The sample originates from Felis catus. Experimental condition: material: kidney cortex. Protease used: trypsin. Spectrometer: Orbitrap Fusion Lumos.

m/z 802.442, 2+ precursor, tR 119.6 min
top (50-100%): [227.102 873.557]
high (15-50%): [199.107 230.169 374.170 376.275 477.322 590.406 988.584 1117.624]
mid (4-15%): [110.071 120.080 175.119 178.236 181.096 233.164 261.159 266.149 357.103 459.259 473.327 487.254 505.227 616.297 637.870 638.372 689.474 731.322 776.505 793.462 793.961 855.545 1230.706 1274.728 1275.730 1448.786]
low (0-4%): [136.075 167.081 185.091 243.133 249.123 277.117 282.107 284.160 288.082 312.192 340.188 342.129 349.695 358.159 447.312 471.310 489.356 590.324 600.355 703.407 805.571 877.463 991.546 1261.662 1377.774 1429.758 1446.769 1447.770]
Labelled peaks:
376.28,y1 +K(tmt)
477.32,y2 +T
590.41,y3 +L
689.47,y4 +V
776.51,y5 +S
873.56,y6 +P
988.58,y7 +D
1117.62,y8 +E
1230.71,y9 +L
1377.77,y10 +F
227.10,b2 +PE
374.17,b3 +F
487.25,b4 +L
616.30,b5 +E
731.32,b6 +D
855.55,y6-H2O
199.11,a2
459.26,a4
167.08,PS-H2O internal
185.09,PS internal
233.16,FL-CO internal
243.13,LE internal
249.12,EF-CO internal
261.16,FL internal
266.15,PSV-H2O internal
277.12,EF internal
284.16,PSV internal
342.13,EDP internal
358.16,LED internal
505.23,FLED internal
120.08,imm. F
230.17,whole tag
Top hit: PEFLEDPSVLTK(tmt)
Match probability: 99%
Matched intensity: 78%; Cleavages seen: 10 of 11; Species: Felis catus; Measured neutral mass: 1602.869 Da